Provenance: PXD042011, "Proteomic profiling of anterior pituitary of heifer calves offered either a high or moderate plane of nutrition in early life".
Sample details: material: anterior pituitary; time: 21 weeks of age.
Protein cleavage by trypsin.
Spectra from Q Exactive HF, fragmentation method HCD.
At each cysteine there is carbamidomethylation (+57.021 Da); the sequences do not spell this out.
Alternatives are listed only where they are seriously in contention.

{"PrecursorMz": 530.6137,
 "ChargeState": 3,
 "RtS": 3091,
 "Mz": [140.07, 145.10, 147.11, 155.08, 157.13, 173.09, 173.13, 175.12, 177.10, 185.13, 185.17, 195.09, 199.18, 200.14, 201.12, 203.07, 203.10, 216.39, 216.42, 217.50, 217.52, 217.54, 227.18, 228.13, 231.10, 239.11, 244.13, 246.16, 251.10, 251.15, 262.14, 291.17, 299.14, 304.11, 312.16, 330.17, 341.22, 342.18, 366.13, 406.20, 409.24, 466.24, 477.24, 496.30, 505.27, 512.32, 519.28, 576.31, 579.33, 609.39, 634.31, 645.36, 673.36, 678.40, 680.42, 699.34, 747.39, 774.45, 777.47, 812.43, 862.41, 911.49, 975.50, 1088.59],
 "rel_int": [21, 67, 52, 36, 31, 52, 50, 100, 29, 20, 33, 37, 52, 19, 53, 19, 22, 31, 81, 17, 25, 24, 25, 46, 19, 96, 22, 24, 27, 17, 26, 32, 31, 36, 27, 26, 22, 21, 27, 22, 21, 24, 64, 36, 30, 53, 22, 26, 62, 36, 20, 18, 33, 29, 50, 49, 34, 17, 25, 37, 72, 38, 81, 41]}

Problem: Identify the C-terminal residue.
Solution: Lysine, written K.

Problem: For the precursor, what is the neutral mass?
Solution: 1588.819 Da, which is the difference m/z − 1.00728 multiplied by 3.

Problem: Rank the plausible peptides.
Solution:
- ATESIIIDLDKEDK, 99%

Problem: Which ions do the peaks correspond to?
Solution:
* 145.10 = a2
* 147.11 = y1
* 155.08 = b2-H2O
* 173.09 = b2
* 244.13 = y2-H2O
* 262.14 = y2
* 312.16 = internal ESI-H2O
* 330.17 = internal ESI
* 519.28 = y4
* 634.31 = y5
* 747.39 = y6
* 862.41 = y7
* 975.50 = y8
* 1088.59 = y9